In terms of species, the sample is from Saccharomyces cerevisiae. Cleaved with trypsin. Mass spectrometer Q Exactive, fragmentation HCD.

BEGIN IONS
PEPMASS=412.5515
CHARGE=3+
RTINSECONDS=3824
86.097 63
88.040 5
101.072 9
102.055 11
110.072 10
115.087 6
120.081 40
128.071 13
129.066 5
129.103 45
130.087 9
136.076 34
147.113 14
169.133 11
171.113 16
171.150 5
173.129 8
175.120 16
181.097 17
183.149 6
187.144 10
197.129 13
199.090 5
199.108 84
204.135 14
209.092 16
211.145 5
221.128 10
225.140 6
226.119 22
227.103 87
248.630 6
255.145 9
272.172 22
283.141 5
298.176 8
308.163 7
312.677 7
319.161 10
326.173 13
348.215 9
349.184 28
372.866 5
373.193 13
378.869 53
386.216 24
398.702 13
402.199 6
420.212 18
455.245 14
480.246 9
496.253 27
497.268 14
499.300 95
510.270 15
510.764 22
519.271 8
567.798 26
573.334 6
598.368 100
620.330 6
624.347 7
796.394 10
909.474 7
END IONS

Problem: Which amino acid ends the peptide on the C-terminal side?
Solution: Arginine (R)

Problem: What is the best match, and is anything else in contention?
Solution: TPQIGDKFSSR
Est. probability: 99%

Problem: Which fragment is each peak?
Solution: 86.097 Imm-L/I, 88.040 Imm-D, 101.072 Imm-Q, 120.081 Imm-F, 171.113 a2+, 175.120 y1+, 181.097 b2-H2O+, 199.108 b2+, 248.630 y4++, 312.677 y5++, 349.184 y3+, 378.869 y10+++, 398.702 y7++, 455.245 y8++, 480.246 b5-NH3+, 496.253 y4+, 497.268 b5+, 510.270 y9-H2O++, 510.764 y9-NH3++, 519.271 y9++, 567.798 y10++, 624.347 y5+, 796.394 y7+, 909.474 y8+